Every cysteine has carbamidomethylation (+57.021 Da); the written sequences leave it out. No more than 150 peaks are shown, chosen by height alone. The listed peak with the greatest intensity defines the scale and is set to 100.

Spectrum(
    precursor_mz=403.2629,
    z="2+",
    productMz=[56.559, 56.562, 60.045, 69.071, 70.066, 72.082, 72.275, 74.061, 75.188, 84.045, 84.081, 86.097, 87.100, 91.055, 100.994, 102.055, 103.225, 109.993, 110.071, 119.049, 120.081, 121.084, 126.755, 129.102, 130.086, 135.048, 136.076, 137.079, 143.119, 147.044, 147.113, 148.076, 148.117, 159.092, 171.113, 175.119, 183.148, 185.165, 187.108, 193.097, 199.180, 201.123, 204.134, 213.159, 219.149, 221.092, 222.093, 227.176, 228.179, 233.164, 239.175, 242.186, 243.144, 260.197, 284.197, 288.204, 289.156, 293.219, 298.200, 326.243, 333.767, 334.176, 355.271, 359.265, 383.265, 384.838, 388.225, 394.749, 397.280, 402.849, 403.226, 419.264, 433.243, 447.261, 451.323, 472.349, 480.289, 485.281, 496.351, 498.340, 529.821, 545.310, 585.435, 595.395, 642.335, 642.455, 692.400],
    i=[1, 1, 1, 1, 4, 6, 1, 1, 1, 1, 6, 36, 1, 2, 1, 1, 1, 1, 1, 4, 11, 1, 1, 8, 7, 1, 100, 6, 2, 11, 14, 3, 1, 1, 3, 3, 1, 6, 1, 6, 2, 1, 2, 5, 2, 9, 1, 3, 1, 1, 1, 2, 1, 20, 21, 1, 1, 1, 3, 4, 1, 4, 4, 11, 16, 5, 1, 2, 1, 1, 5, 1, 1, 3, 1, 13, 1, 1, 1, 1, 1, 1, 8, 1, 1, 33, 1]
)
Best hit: YGILVIK
Reliability: 99%
Modified residues: none
Molecular formula: C40H68N8O9
Share of listed intensity explained: 80%
Cleavages seen: 6 of 6
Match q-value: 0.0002
Organism: Sordaria macrospora
Ion assignments: 147.113 y1, 260.197 y2, 359.265 y3, 472.349 y4, 585.435 y5, 293.219 y5^2, 642.455 y6, 221.092 b2, 334.176 b3, 447.261 b4, 129.102 y1-H2O, 130.086 y1-NH3, 242.186 y2-H2O, 193.097 a2, 419.264 a4, 394.749 precursor-NH3^2, 143.119 internal-GI-CO, 171.113 internal-GI, 185.165 internal-LV-CO, 199.180 internal-IL-CO, 213.159 internal-LV, 227.176 internal-IL, 284.197 internal-GIL, 326.243 internal-ILV, 383.265 internal-GILV, 72.082 imm(V), 84.081 imm(K-NH3), 86.097 imm(L/I), 136.076 imm(Y), 87.100 imm(L/I) 13C, 137.079 imm(Y) 13C, 148.117 y1 13C, 222.093 b2 13C, 228.179 internal-IL 13C

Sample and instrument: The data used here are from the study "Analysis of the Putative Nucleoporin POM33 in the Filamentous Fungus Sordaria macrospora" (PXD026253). Species sampled: Sordaria macrospora. The study asks which proteins interact with the putative nucleoporin POM33 in Sordaria macrospora, and whether it anchors the STRIPAK complex. TagRFP-T pulldowns from a POM33-TagRFP-T complemented deletion strain were compared with a free TagRFP-T control strain, with three biological replicates in two independent experiments, followed by label-free quantification. Recorded for this sample: material: mycelium; medium: biomalt maize medium (BMM), liquid; time: 3 days growth; extract: anti-TagRFP-T pulldown, in-gel tryptic digest. Digestion was done with trypsin. The peptides were measured on Q Exactive HF. The software merged each recognised isotope cluster into one peak at charge 1.